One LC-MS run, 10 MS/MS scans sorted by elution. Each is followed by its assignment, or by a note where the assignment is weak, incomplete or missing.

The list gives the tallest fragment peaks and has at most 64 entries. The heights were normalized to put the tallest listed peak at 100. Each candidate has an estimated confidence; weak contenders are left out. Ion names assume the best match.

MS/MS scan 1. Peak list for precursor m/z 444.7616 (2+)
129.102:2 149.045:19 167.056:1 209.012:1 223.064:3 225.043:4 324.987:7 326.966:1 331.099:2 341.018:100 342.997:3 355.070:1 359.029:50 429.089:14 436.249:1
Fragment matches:
436.249 → p-NH3++
Best hit: KEQAKATL
Est. probability: 0.60

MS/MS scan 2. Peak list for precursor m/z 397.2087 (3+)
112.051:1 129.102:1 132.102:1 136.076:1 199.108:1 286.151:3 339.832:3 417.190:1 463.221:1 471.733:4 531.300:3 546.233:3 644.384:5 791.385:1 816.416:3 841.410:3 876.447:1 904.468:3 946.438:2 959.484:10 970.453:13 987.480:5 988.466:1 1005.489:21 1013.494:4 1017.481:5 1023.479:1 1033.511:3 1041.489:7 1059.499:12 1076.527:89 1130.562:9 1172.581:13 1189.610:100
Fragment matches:
1189.610 → p
970.453 → b7-NH3
959.484 → a7
1041.489 → b8-NH3
987.480 → b7
644.384 → y5
904.468 → y7
286.151 → b2
841.410 → b6-NH3
1033.511 → y8
546.233 → b4
417.190 → b3
132.102 → y1
Best hit: REMERREAL
Est. probability: 0.90

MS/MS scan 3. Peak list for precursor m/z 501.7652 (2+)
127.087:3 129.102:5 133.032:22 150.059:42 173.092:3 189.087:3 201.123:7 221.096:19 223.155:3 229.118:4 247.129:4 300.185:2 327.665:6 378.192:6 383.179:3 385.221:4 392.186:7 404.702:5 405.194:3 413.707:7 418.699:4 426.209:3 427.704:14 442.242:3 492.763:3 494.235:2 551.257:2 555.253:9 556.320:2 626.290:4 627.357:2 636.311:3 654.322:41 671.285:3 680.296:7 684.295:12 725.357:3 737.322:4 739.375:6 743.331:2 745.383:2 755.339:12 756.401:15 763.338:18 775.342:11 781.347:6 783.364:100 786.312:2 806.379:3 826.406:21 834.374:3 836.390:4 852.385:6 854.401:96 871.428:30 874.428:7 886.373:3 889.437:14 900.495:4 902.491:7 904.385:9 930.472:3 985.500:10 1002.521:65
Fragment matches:
854.401 → b7-NH3
1002.521 → p
871.428 → b7
756.401 → b6
427.704 → b7-NH3++
874.428 → y7
739.375 → b6-NH3
247.129 → y2
229.118 → y2-H2O
492.763 → p-H2O++
627.357 → b5
745.383 → y6
Best hit: KERNVEDL
Est. probability: 0.99
Likely interfering peptide: VERGPDEAM [z=2] - y1 150.059, y2 221.096, b3 385.221, b4 442.242, b6 654.322, y7 775.342, b7 783.364, y8 904.385

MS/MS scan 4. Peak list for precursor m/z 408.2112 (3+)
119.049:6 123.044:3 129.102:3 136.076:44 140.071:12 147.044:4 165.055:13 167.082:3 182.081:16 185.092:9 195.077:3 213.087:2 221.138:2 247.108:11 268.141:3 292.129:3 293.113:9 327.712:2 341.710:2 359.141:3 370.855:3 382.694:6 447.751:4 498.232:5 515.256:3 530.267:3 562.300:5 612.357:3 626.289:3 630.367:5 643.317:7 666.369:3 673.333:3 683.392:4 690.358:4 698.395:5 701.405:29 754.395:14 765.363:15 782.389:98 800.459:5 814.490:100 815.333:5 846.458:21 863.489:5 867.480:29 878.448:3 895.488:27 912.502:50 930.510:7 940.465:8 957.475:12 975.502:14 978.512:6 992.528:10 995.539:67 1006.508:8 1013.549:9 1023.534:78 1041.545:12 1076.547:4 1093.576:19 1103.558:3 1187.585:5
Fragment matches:
782.389 → b6-H2O
1023.534 → b8-H2O
136.076 → Imm-Y
846.458 → y6-NH3
1093.576 → y8
182.081 → y1
975.502 → y7-NH3
1041.545 → b8
992.528 → y7
293.113 → y2-NH3
1013.549 → a8
498.232 → b4-H2O
562.300 → y4-NH3
863.489 → y6
1076.547 → y8-NH3
690.358 → y5-NH3
515.256 → int TERQ
626.289 → b5-H2O
292.129 → y2-H2O
213.087 → b2-H2O
Best hit: ETERQRLQY
Est. probability: 0.99

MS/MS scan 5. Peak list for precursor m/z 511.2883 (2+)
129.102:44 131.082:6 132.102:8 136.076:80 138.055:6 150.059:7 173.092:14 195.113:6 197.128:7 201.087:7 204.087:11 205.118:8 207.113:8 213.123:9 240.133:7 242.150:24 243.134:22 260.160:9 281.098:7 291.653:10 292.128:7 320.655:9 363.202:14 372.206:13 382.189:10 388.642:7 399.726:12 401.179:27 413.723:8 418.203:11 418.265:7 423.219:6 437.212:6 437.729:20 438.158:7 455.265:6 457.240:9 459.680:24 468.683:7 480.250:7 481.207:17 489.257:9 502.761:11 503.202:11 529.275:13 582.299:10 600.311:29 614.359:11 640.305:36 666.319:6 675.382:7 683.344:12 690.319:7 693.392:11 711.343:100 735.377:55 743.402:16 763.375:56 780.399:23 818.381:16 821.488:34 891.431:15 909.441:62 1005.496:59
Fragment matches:
821.488 → y7
173.092 → a2
693.392 → y6
457.240 → b4
132.102 → y1
675.382 → y6-H2O
201.087 → b2
418.265 → y4
Best hit: AEKQFKSAL
Est. probability: 0.90

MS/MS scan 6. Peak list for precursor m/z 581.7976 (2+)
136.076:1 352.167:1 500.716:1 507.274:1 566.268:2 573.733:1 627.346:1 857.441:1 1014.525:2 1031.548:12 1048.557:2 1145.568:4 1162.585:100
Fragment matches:
1162.585 → p
857.441 → b7
627.346 → b5
507.274 → b8++
Best hit: REIVETERM
Est. probability: 0.90

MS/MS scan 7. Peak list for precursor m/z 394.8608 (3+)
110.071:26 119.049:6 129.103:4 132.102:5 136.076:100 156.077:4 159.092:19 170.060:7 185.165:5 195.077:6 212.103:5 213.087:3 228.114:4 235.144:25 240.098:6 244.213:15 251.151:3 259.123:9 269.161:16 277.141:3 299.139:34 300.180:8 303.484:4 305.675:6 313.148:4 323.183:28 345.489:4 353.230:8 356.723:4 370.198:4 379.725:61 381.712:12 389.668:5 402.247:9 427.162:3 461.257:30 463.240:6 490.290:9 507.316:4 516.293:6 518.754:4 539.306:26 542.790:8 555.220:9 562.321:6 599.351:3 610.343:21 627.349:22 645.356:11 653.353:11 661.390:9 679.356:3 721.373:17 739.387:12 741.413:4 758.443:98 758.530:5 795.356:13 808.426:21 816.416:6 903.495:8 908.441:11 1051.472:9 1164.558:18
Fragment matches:
110.071 → Imm-H
539.306 → y4
610.343 → y5
159.092 → Imm-W
721.373 → y6-H2O
739.387 → y6
908.441 → y7-NH3
555.220 → b4-H2O
402.247 → y3
1051.472 → b8
240.098 → b2-H2O
463.240 → y7++
305.675 → y5++
132.102 → y1
518.754 → y8-H2O++
370.198 → y6++
427.162 → b3-NH3
Best hit: QEWEAHRNL
Est. probability: 0.99

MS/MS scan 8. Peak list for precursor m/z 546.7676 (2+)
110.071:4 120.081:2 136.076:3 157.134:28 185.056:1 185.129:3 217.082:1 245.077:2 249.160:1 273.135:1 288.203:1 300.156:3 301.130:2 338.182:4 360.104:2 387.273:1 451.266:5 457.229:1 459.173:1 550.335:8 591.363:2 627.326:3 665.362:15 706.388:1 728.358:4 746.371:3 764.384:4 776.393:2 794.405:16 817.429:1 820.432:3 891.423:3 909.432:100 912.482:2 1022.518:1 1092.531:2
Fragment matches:
909.432 → b8-H2O
110.071 → Imm-H
764.384 → b7
627.326 → b6
746.371 → b7-H2O
136.076 → Imm-Y
1092.531 → p
301.130 → b2
120.081 → Imm-F
273.135 → a2
Best hit: HYAALAHYF
Est. probability: 0.90
Likely interfering peptide: AIDEDVLRY [z=2] - b2 185.129, b3 300.156, y2 338.182, y3 451.266, y4 550.335, y5 665.362, y6 794.405, b8 912.482, y8 1022.518

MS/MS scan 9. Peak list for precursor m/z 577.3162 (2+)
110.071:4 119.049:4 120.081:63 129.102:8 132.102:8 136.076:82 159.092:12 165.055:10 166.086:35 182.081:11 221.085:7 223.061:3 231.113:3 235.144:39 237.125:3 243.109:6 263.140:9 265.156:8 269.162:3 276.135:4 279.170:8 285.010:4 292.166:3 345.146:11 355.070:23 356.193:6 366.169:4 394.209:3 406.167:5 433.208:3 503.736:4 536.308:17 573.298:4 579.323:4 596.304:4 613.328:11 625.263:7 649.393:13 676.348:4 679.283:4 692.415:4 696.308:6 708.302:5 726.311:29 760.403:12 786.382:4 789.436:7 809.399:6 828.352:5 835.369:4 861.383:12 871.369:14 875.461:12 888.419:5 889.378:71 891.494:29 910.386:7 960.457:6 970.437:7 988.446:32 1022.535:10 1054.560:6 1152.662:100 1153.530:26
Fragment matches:
136.076 → Imm-Y
120.081 → Imm-F
235.144 → a2
891.494 → y7
536.308 → y4
649.393 → y5
875.461 → b7
1022.535 → b8
263.140 → b2
132.102 → y1
279.170 → y2
356.193 → int NQI
1054.560 → y8
Best hit: VYNQIKEFI
Est. probability: 0.99

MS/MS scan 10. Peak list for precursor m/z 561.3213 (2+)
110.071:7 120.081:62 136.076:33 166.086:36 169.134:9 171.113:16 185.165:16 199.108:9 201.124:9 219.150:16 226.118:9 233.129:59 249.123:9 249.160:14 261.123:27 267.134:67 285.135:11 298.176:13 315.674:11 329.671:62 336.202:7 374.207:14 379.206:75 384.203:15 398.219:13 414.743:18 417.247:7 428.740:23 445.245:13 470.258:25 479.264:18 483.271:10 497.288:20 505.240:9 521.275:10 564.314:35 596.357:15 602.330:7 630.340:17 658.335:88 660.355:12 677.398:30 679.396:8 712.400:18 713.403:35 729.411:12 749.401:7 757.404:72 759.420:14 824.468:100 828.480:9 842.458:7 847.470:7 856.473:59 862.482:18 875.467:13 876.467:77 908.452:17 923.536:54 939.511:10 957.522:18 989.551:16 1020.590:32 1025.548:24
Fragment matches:
824.468 → y6
120.081 → Imm-F
923.536 → y7
564.314 → y4
1020.590 → y8
677.398 → y5
171.113 → a2
298.176 → b3
445.245 → b4
199.108 → b2
417.247 → y3
Best hit: TPVFIFERL
Est. probability: 0.99
Likely interfering peptide: PYLFHVVTF [z=2] - y1 166.086, b2 261.123, y2 267.134, b3 374.207, b4 521.275, y5 602.330, b5 658.335, y6 749.401, b6 757.404, b7 856.473, y7 862.482, b8 957.522, y8 1025.548

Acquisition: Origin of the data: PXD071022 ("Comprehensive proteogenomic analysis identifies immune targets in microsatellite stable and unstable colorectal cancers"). Species sampled: Homo sapiens. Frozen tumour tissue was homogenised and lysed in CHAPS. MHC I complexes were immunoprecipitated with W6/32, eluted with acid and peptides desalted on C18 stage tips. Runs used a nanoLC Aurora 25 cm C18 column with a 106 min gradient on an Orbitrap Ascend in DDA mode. Sample conditions: material: primary tumor tissue (large intestine); clinical group: colorectal adenocarcinoma; extract: HLA class I peptides (W6/32 immunoprecipitation). Note that the peptides were measured with no protease digestion. The measurements were made on Orbitrap Ascend.